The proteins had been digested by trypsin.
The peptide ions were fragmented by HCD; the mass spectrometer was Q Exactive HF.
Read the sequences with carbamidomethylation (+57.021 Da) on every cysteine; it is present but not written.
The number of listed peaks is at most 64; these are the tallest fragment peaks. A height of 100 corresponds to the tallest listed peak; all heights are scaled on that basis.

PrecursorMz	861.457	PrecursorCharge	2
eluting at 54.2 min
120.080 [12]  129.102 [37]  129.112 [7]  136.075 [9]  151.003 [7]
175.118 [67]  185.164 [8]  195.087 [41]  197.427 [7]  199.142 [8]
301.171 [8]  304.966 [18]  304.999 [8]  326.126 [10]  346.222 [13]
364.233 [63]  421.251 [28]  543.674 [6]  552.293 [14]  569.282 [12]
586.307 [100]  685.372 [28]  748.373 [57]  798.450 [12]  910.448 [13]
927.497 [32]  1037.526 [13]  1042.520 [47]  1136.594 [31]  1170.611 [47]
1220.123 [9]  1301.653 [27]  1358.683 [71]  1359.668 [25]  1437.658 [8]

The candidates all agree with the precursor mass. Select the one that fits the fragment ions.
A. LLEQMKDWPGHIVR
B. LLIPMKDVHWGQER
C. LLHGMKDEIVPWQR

The peptide is LLHGMKDEIVPWQR (C). In terms of matched b and y ions, the counts are 2 for A, 2 for B and 15 for C.

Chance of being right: 0.99
Peak annotations: 175.118 [y1], 586.307 [y4], 685.372 [y5], 798.450 [y6], 927.497 [y7], 1042.520 [y8], 1170.611 [y9], 1301.653 [y10], 1358.683 [y11], 748.373 [y12++], 364.233 [b3], 421.251 [b4], 552.293 [b5], 1037.526 [b9], 1136.594 [b10], 569.282 [y4-NH3], 346.222 [b3-H2O], 195.087 [internal HG], 326.126 [internal HGM], 129.112 [immonium R]